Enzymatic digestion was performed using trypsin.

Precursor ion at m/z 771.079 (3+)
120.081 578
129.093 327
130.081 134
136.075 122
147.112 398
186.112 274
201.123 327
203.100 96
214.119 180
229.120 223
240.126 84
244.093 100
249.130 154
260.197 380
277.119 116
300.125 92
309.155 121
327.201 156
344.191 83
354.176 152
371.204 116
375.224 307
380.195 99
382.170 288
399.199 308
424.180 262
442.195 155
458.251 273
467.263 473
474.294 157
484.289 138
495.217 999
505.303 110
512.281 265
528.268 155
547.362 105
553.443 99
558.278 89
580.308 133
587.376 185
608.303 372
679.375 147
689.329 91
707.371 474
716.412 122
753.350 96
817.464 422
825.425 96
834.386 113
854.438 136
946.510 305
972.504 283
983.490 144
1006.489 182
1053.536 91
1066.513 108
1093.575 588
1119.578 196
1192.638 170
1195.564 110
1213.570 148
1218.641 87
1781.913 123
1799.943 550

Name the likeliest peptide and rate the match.
GAGNVIPPNADLVFETELVDIK
Certainty: 0.99
Close rivals: nothing close

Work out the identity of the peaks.
147.112 -> y1, 260.197 -> y2, 375.224 -> y3, 474.294 -> y4, 587.376 -> y5, 716.412 -> y6, 817.464 -> y7, 946.510 -> y8, 1093.575 -> y9, 1192.638 -> y10, 1799.943 -> y16, 300.125 -> b4, 399.199 -> b5, 512.281 -> b6, 1006.489 -> b11, 1119.578 -> b12, 1218.641 -> b13, 1781.913 -> y16-H2O, 382.170 -> b5-NH3, 371.204 -> a5, 484.289 -> a6, 201.123 -> internal-DL-CO, 214.119 -> internal-NV, 229.120 -> internal-DL, 277.119 -> internal-FE, 309.155 -> internal-PPN, 327.201 -> internal-NVI, 495.217 -> internal-PPNAD, 608.303 -> internal-PPNADL, 120.081 -> immonium F